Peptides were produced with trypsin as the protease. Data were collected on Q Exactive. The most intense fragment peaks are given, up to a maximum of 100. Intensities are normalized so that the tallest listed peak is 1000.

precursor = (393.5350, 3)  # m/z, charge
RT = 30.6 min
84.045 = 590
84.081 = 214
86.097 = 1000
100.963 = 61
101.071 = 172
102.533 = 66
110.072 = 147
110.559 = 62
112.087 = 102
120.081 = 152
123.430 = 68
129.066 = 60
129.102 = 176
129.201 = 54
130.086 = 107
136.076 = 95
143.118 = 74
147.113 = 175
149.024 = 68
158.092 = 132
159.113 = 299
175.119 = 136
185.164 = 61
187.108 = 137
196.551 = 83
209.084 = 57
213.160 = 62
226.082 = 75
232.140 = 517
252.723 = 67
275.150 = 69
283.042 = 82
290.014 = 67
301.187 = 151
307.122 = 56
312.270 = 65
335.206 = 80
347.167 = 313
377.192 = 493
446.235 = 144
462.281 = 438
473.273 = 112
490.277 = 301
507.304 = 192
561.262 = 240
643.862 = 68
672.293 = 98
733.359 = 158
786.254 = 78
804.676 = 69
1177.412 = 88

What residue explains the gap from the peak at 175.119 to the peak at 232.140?
The spacing comes out at 57.021. That corresponds to glycine (G), residue mass 57.021.

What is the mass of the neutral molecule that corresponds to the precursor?
That works out to 1177.583 Da: (m/z − 1.00728) × 3.

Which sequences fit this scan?
RYGIQDVDGR (0.99)

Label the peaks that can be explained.
86.097 is immonium L/I, 84.045 is immonium Q-NH3, 232.140 is y2, 377.192 is b3, 462.281 is a4, 347.167 is y3, 490.277 is b4, 561.262 is y5, 101.071 is immonium Q, 733.359 is b6, 446.235 is y4, 175.119 is y1, 158.092 is y1-NH3, 112.087 is immonium R-NH3, 672.293 is y6-NH3, 136.076 is immonium Y

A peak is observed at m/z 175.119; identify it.
The identity of the m/z 175.119 peak is y1: the last residue (R), charge 1+.